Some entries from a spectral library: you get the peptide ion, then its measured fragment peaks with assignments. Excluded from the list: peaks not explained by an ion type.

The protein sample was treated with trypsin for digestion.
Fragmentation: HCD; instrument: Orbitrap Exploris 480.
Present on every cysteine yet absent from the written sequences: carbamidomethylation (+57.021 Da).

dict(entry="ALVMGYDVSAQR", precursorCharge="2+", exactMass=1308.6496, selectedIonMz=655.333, mz=[136.075, 157.133, 158.091, 175.118, 185.128, 284.196, 461.240, 560.310, 675.344, 838.397, 895.421, 1026.471, 1125.540], h=[999, 436, 174, 747, 924, 312, 254, 294, 182, 215, 931, 573, 215], ann=["immonium Y", "a2", "y1-NH3", "y1", "b2", "b3", "y4", "y5", "y6", "y7", "y8", "y9", "y10"])
Match confidence: very high

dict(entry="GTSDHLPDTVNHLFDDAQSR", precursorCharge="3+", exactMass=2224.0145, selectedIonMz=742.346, mz=[120.081, 158.092, 175.119, 262.149, 461.251, 470.197, 498.194, 544.754, 545.253, 576.272, 611.278, 689.652, 691.298, 694.329, 701.842, 799.369, 807.877, 838.365, 864.423, 864.917, 951.451, 1088.518, 1137.523], h=[502, 196, 507, 147, 260, 150, 199, 166, 182, 251, 432, 180, 247, 163, 175, 222, 472, 999, 173, 220, 530, 215, 378], ann=["immonium F", "y1-NH3", "y1", "y2", "y4", "a5", "b5", "y9²⁺", "y9²⁺ iso1", "y5", "b6", "y18³⁺", "y6", "b13²⁺", "y12²⁺", "y14-NH3²⁺", "y14²⁺", "y7", "y15²⁺", "y15²⁺ iso1", "y8", "y9", "b11"])
Match confidence: very high

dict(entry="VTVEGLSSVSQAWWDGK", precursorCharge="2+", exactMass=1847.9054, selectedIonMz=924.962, mz=[129.102, 130.086, 159.091, 173.128, 183.112, 201.123, 204.133, 282.180, 286.139, 319.161, 387.187, 399.220, 486.247, 505.237, 691.312, 762.354, 977.443, 1076.518, 1163.540, 1250.552, 1420.673], h=[554, 216, 444, 469, 693, 923, 396, 715, 251, 369, 257, 226, 287, 595, 798, 417, 881, 305, 744, 999, 593], ann=["y1-H2O", "y1-NH3", "immonium W", "a2", "b2-H2O", "b2", "y2", "b3-H2O", "internal-VEG", "y3", "internal-TVEG", "internal-VEGL", "b5", "y4", "y5", "y6", "y8", "y9", "y10", "y11", "y13"])
Match confidence: very high